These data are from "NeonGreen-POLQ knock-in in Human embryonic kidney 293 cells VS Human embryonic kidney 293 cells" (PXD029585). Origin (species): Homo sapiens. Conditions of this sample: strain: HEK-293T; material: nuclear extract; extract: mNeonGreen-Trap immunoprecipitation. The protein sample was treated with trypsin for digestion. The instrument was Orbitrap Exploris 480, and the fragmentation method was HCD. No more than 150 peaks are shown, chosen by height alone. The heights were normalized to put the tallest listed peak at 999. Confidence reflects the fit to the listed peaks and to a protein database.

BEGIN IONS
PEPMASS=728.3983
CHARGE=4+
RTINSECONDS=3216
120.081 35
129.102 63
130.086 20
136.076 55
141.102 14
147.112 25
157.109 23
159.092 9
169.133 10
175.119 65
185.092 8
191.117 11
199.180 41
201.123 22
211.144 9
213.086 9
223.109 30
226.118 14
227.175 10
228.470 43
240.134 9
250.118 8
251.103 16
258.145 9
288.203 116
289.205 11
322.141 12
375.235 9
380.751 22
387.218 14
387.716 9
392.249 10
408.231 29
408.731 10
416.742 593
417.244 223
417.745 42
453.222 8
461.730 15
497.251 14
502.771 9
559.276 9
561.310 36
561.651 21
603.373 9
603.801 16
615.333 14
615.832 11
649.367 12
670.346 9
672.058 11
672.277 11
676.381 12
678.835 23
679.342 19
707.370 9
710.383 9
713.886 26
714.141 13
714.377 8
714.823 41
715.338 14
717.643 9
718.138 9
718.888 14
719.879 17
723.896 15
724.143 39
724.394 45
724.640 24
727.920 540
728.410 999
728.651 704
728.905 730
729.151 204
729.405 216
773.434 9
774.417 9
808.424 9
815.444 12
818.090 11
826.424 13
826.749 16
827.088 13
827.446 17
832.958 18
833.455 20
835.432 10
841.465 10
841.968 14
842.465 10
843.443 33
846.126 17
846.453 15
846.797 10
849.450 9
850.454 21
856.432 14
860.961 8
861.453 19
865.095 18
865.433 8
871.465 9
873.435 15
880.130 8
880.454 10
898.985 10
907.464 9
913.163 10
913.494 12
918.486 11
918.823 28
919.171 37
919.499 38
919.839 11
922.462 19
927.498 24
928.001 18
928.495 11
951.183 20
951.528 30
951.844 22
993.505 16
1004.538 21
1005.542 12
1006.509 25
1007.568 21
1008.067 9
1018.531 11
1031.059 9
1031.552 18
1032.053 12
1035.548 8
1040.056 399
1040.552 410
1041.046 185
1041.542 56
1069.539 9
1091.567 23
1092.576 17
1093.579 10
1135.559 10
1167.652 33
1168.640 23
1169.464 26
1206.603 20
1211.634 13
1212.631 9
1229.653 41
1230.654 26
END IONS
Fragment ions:
120.081,F immonium
157.109,y1-H2O
175.119,y1
185.092,internal SP
201.123,internal IS
211.144,internal PL
213.086,internal PD
226.118,internal PQ
375.235,y3
408.231,b7-NH3^2+
408.731,b7-NH3^2+ M+1
416.742,b7^2+
417.244,b7^2+ M+1
417.745,b7^2+ M+2
453.222,y8-NH3^2+
461.730,y8^2+
561.310,b16^3+
603.373,b5-NH3
615.333,y11^2+
615.832,y11^2+ M+1
676.381,internal PLPRPD
723.896,parent-H2O^4+
724.143,parent-NH3^4+
724.394,parent-NH3^4+ M+1
724.640,parent-NH3^4+ M+2
815.444,b7-NH3
832.958,b16-NH3^2+
833.455,b16-NH3^2+ M+1
835.432,y7
841.465,b16^2+
841.968,b16^2+ M+1
842.465,b16^2+ M+2
846.126,b24^3+
898.985,y17^2+
918.486,y18-H2O^2+
918.823,y26^3+
922.462,y8
927.498,y18^2+
928.001,y18^2+ M+1
928.495,y18^2+ M+2
1035.548,y9
1040.056,y20^2+
1040.552,y20^2+ M+1
1041.046,y20^2+ M+2
1041.542,y20^2+ M+3
1211.634,y11-H2O
1212.631,y11-H2O M+1
1229.653,y11
1230.654,y11 M+1
Candidates:
1. RPLPRPDPQGGSPGLRPPISPFSETVR (probable)
Elemental formula: C129H208N40O37
Theoretical neutral mass: 2909.5624 Da
Precursor mass error: +0.6 ppm
Precursor neutral mass: 2909.564 Da
Residues whose order the peaks leave open: P2-D7, P8-Q9, G11-R16, P21-E24, T25-V26